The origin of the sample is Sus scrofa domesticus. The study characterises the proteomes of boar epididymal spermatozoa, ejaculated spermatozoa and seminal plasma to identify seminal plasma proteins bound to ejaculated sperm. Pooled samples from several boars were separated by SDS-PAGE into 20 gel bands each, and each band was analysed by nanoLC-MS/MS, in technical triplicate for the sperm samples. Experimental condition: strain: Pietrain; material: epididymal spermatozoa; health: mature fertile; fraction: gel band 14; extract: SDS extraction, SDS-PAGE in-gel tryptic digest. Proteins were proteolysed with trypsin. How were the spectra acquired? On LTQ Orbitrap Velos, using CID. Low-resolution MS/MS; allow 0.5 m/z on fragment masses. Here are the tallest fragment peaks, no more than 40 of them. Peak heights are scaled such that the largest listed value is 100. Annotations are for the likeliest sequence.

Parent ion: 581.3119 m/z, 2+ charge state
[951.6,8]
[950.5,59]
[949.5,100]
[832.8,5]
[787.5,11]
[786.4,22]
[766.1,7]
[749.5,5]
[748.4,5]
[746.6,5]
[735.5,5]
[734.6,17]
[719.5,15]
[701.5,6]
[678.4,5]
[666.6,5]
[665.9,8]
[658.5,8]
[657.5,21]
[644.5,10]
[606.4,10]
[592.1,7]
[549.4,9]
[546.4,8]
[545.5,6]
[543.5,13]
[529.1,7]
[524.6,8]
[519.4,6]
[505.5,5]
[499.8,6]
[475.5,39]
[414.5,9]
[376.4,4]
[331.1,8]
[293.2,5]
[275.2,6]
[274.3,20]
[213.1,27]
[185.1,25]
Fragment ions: 414.5: y4; 657.5: y6; 786.4: y7; 949.5: y8; 475.5: y8²⁺; 213.1: b2; 376.4: b3; 505.5: b4; 748.4: b6; 185.1: a2; 658.5: y6 M+1; 950.5: y8 M+1
Best candidate: LVYEQDGPLK (0.99)
Modifications: none; Formula: C53H84N12O17; Precursor error: +1.3 ppm; Explained intensity: 58%; Cleavages seen: 4 of 9; Taxon: Sus scrofa; Measured neutral mass: 1160.609 Da; Peptide ends: one end was not made by the enzyme; Order not fixed by the main ion series: L1-V2, Q5-D6, G7-K10